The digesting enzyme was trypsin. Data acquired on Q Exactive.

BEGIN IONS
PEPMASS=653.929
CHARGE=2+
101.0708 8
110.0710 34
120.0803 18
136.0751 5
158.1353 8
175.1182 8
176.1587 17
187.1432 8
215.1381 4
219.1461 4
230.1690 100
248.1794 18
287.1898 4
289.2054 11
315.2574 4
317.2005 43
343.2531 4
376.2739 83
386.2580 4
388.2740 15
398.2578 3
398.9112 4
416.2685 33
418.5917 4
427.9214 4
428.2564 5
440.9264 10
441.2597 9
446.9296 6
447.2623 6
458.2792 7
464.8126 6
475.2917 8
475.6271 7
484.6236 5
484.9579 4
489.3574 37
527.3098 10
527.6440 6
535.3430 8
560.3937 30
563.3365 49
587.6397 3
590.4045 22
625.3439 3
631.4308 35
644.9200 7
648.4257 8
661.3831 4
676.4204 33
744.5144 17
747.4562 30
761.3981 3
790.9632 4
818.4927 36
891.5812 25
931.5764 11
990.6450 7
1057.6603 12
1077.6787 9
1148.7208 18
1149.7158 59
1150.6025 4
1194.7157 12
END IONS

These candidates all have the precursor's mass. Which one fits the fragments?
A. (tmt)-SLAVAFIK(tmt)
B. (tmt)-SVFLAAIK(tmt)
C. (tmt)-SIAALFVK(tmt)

B - (tmt)-SVFLAAIK(tmt). Counting the matched b and y ions gives 6 for A, 14 for B and 4 for C.

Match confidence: 0.99
Matched peaks: y1 +K(tmt) (376.2739), y2 +I (489.3574), y3 +A (560.3937), y4 +A (631.4308), y5 +L (744.5144), y6 +F (891.5812), y7 +V (990.6450), b1 +(tmt)-S (317.2005), b2 +V (416.2685), b3 +F (563.3365), b4 +L (676.4204), b5 +A (747.4562), b6 +A (818.4927), b7 +I (931.5764), b2-H2O (398.2578), a1 (289.2054), a2 (388.2740), a3 (535.3430), a4 (648.4257), parent-H2O^2 (644.9200), immonium F (120.0803), whole tag (230.1690)